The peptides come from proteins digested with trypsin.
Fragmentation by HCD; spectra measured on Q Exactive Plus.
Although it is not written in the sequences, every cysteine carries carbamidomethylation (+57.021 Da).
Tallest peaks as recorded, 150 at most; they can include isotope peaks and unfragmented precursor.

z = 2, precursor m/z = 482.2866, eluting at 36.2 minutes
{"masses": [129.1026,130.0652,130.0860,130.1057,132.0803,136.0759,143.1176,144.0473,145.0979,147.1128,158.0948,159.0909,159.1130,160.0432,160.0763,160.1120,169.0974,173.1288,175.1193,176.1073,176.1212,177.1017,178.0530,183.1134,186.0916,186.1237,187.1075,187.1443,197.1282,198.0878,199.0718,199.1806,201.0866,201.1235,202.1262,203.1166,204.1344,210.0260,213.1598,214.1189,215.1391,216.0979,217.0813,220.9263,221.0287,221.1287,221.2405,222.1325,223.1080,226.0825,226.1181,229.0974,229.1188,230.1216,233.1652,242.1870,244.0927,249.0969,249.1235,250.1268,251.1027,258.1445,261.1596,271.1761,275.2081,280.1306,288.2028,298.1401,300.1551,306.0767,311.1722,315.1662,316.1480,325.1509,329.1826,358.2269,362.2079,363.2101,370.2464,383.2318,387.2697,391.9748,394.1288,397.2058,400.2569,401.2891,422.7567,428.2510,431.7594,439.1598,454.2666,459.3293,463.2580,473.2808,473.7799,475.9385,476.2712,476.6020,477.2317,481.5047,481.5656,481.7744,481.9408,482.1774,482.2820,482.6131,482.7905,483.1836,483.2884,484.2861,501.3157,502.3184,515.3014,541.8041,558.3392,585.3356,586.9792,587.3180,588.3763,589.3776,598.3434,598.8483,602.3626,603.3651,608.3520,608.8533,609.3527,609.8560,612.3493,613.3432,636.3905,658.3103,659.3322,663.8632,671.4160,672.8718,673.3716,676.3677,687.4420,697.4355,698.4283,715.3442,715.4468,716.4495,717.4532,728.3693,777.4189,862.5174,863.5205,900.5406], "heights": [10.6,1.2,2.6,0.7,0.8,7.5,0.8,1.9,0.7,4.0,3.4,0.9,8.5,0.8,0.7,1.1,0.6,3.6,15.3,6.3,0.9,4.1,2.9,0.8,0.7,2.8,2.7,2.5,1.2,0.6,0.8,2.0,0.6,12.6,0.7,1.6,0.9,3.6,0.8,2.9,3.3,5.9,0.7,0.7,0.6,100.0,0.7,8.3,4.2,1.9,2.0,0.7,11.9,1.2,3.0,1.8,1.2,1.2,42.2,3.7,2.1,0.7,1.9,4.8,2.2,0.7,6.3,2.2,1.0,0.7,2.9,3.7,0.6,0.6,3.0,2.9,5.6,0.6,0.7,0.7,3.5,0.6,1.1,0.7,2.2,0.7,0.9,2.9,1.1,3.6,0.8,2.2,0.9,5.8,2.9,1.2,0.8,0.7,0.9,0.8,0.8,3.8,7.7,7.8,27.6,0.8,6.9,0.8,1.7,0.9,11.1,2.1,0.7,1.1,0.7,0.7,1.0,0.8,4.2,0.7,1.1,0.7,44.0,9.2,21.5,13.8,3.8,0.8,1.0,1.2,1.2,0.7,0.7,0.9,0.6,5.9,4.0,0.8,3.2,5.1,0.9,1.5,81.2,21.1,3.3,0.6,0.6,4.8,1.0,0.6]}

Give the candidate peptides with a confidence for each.
TFLTNVIR 99%

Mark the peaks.
175.12 = y1+ +R, 288.20 = y2+ +I, 387.27 = y3+ +V, 501.32 = y4+ +N, 602.36 = y5+ +T, 715.45 = y6+ +L, 358.23 = y6++, 862.52 = y7+ +F, 431.76 = y7++, 249.12 = b2+ +TF, 362.21 = b3+ +L, 463.26 = b4+ +T, 676.37 = b6+ +NV, 158.09 = y1-NH3+, 271.18 = y2-NH3+, 370.25 = y3-NH3+, 585.34 = y5-NH3+, 697.44 = y6-H2O+, 422.76 = y7-H2O++, 221.13 = a2+, 473.28 = precursor-H2O++, 482.28 = precursor++, 186.12 = int. NV-CO, 187.14 = int. LT-CO, 197.13 = int. LT-H2O, 198.09 = int. TN-H2O, 213.16 = int. VI, 214.12 = int. NV, 215.14 = int. LT, 216.10 = int. TN, 233.17 = int. FL-CO, 261.16 = int. FL, 311.17 = int. LTN-H2O, 315.17 = int. TNV, 329.18 = int. LTN, 428.25 = int. LTNV, 176.12 = y1+ isotope, 222.13 = a2+ isotope, 250.13 = b2+ isotope, 363.21 = b3+ isotope, 473.78 = precursor-H2O++ isotope, 502.32 = y4+ isotope, 603.37 = y5+ isotope, 716.45 = y6+ isotope, 717.45 = y6+ 2nd isotope, 863.52 = y7+ isotope
Probably co-isolated: VESVENVVEALKK, charge 3, m/z 481.94; its peaks: 147.11 = y1+, 229.12 = b2+, 275.21 = y2+, 316.15 = b3+, 459.33 = y4+, 588.38 = y5+, 687.44 = y6+